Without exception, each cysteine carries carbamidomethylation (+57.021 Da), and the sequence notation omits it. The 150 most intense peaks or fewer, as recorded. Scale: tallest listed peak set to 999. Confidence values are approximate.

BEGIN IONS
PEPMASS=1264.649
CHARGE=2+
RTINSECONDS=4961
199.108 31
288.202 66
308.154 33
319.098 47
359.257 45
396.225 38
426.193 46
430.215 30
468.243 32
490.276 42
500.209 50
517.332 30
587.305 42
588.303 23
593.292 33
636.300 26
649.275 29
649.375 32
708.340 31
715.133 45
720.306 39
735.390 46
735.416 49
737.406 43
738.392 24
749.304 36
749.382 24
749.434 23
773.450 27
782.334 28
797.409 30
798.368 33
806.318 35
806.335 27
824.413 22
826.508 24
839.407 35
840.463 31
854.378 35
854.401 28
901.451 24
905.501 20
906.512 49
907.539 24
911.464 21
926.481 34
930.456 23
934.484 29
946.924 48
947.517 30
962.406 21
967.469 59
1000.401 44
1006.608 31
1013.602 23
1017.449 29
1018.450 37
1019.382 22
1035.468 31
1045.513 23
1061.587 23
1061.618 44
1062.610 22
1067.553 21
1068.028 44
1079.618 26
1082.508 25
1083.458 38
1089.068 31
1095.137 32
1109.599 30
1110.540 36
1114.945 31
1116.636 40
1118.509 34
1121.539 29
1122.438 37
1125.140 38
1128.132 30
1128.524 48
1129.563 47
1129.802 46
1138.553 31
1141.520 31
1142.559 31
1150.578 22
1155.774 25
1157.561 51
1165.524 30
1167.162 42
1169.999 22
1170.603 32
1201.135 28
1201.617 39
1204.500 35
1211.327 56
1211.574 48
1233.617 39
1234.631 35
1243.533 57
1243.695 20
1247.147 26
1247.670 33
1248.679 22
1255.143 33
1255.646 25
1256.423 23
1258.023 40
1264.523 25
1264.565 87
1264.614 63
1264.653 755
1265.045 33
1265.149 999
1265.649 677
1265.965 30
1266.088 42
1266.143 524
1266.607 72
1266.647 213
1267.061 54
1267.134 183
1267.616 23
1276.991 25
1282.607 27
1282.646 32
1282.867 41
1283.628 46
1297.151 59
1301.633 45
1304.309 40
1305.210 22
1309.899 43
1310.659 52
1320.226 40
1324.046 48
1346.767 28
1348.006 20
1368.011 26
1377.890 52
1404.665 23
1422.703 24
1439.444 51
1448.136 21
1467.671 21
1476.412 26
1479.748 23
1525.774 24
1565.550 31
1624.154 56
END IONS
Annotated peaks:
- b5, 468.243
- y5, 517.332
- b8, 854.378
- y9, 905.501
- b9, 967.469
- y11, 1061.587
- b10, 1082.508
- b11-18, 1165.524
- b12, 1282.607
- b14, 1467.671
Matches: {"AGPELQEELDTVGQGVAVSMGTVLK": "good"}
Mods: none
Chemical formula: C108H182N28O39S
Monoisotopic mass: 2527.2840 Da
Backbone bonds with an ion: 8 of 24
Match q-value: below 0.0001
From protein: Protein mono-ADP-ribosyltransferase PARP14 (PARP14, Q460N5)
Location: 1054-1078
Precursor neutral mass: 2527.283 Da
Order not fixed by the main ion series: A1-L5, Q6-E8, T11-V12, G13-Q14, G15-V16, A17-M20, G21-K25

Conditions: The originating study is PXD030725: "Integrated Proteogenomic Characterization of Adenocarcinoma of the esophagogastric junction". The biological material was derived from Homo sapiens. Proteomic and phosphoproteomic profiling of esophagogastric junction adenocarcinoma tumors and paired normal adjacent tissues from patients. The design supports tumor versus normal adjacent tissue comparisons and comparison of proteomic subtypes among tumors. The sample: material: esophagogastric junction tissue. Digestion protease: trypsin. The data come from autoflex.